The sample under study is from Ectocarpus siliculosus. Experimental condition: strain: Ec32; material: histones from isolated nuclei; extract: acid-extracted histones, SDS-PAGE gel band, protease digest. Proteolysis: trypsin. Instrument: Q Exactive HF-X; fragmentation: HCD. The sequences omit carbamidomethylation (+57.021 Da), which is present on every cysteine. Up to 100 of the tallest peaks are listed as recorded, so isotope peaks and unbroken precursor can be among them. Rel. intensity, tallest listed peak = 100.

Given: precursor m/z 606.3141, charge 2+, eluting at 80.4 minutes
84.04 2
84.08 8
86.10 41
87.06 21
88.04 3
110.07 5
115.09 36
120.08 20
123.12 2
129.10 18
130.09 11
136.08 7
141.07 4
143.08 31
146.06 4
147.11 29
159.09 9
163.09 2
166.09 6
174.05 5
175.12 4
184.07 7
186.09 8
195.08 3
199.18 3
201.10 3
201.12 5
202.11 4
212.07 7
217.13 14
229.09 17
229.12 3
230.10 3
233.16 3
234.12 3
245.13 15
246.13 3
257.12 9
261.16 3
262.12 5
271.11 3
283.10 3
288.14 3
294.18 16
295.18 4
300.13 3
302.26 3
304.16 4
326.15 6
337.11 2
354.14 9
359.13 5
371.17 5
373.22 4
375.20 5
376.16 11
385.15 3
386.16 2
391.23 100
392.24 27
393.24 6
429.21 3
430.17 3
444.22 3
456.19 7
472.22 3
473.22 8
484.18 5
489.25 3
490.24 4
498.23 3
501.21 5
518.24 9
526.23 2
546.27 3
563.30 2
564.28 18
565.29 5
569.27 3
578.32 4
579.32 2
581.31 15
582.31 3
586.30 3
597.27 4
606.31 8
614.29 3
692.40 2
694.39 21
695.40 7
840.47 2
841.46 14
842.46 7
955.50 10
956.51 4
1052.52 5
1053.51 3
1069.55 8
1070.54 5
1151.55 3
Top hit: AANNFLW[+3.9949]PFK
Match probability: 0.90
Other contenders: none close
Mods: oxidation to kynurenine on W7 | Error: +0.1 ppm | Share of listed intensity explained: 80% | Species: Ectocarpus siliculosus | Measured neutral mass: 1210.614 Da
Labelled peaks:
147.11: y(1)
294.18: y(2)
391.23: y(3)
581.31: y(4)
694.39: y(5)
841.46: y(6)
955.50: y(7)
1069.55: y(8)
143.08: b(2)
257.12: b(3)
371.17: b(4)
518.24: b(5)
129.10: y(1)-18
130.09: y(1)-17
373.22: y(3)-18
563.30: y(4)-18
564.28: y(4)-17
1052.52: y(8)-17
354.14: b(4)-17
501.21: b(5)-17
614.29: b(6)-17
115.09: a(2)
490.24: a(5)
606.31: precursor^2
186.09: int(AN)
201.10: int(NN-28)
217.13: int(PF-28)
229.09: int(NN)
233.16: int(FL-28)
234.12: int(NF-28)
245.13: int(PF)
261.16: int(FL)
262.12: int(NF)
288.14: int(W[+3.9949]P)
300.13: int(ANN)
304.16: int(LW[+3.9949])
375.20: int(NFL)
376.16: int(NNF)
489.25: int(NNFL)
84.08: immonium K-17
86.10: immonium L/I
87.06: immonium N
120.08: immonium F
159.09: immonium W
230.10: int(NN) isotope
246.13: int(PF) isotope
295.18: y(2) isotope
392.24: y(3) isotope
393.24: y(3) 2nd isotope
565.29: y(4)-17 isotope
582.31: y(4) isotope
695.40: y(5) isotope
842.46: y(6) isotope
956.51: y(7) isotope
1053.51: y(8)-17 isotope
1070.54: y(8) isotope